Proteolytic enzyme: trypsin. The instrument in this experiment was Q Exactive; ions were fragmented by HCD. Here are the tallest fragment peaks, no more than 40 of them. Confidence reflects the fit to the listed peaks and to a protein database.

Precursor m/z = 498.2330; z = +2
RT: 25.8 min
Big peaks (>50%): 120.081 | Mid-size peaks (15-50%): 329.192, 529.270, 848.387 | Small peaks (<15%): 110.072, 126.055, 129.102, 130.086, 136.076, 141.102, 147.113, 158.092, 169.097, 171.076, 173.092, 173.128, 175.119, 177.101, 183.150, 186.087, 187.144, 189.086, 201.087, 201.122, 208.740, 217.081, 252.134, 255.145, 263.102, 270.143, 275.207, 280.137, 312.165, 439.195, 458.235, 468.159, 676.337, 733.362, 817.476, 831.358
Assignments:
y1 +R: 175.119
y3 +GP: 329.192
y4 +E: 458.235
y5 +A: 529.270
y6 +F: 676.337
y7 +G: 733.362
y8 +N[Deamidated]: 848.387
b2 +FN[Deamidated]: 263.102
y1-NH3: 158.092
y2-NH3: 255.145
y3-NH3: 312.165
y8-NH3: 831.358
int. AE-CO: 173.092
int. AE: 201.087
imm F: 120.081
Call: FN[Deamidated]GFAEGPR (prob. 0.99)
Elemental formula: C45H62N12O14 | Precursor neutral mass: 994.451 Da | Residues whose order the peaks leave open: G7-P8